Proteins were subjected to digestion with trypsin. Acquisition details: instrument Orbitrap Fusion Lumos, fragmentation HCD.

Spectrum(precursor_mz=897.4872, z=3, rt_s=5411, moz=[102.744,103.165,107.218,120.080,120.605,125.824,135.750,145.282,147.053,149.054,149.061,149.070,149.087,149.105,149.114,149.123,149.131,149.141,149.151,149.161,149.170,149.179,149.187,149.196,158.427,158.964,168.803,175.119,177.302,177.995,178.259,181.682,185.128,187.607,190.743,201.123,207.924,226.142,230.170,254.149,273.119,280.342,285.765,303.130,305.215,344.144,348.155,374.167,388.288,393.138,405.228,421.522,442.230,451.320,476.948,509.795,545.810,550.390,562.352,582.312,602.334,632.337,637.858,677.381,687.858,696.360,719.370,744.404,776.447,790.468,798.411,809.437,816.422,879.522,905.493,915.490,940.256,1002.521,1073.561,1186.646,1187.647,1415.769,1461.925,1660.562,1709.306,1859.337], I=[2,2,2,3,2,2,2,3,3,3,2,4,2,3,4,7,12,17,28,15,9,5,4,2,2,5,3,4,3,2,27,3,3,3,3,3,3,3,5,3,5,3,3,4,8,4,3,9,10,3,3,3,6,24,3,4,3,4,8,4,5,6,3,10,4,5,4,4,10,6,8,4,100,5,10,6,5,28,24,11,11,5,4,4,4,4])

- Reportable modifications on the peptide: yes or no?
  Yes; a TMTpro tag on K7.

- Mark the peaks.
  175.12 (y1 +R) | 632.34 (y6) | 719.37 (y7 +S) | 816.42 (y8 +P) | 915.49 (y9 +V) | 1002.52 (y10 +S) | 1073.56 (y11 +A) | 1186.65 (y12 +L) | 303.13 (b3 +TSN) | 374.17 (b4 +A) | 582.31 (b8²⁺) | 798.41 (y8-H2O) | 687.86 (b10-NH3²⁺) | 744.40 (b11-NH3²⁺) | 273.12 (SNA internal) | 344.14 (DLD internal) | 677.38 (EK(tmtpro)D internal) | 776.45 (K(tmtpro)DLD internal) | 790.47 (LEK(tmtpro)D internal) | 305.22 (tag ion) | 1187.65 (y12 iso1)

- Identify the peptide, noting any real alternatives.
  TSNALEK(tmtpro)DLDLLASVPSPSSVSR
Confidence in the match: confident, 99%